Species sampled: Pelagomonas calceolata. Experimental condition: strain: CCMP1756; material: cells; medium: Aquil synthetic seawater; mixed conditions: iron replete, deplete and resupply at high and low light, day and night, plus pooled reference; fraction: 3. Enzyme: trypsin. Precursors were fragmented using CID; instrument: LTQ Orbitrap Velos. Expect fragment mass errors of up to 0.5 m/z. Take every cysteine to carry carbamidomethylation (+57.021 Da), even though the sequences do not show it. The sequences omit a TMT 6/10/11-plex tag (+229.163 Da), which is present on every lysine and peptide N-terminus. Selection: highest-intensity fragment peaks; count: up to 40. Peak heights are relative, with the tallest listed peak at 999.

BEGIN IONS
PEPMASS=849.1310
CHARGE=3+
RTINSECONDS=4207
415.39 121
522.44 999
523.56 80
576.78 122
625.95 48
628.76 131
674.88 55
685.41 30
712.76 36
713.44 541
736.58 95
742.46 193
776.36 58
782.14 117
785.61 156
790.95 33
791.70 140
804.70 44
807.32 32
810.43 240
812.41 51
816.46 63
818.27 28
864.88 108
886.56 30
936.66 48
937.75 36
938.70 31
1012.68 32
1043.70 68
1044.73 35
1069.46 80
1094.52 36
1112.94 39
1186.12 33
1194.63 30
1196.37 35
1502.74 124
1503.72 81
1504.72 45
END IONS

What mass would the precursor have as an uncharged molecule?
With 1.00728 as the proton mass, (m/z − 1.00728) × 3 = 2544.371 Da.

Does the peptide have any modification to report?
Nope.

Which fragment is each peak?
{"b3^2": 415.39, "b5^2": 522.44, "b9^3": 576.78, "b10^3": 625.95, "b7^2": 628.76, "b11^3": 674.88, "b12^3": 713.44, "b13^3": 742.46, "b8^2": 807.32, "b15^3": 810.43, "b3-17": 812.41, "y7": 818.27, "b9^2": 864.88, "b5": 1043.70, "b5 13C": 1044.73, "b12^2": 1069.46, "b14^2": 1186.12, "y11": 1502.74, "y11 13C": 1503.72}

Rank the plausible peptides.
KLEVDPDKDFFDSFGV [near certain, 99%]

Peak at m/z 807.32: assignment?
m/z 807.32 corresponds to b8^2, i.e. the first 8 residues (KLEVDPDK), charge 2+.

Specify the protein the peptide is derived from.
Arf-GAP domain-containing protein (PECAL_4P18940, A0A8J2SUG8), residues 431 to 446.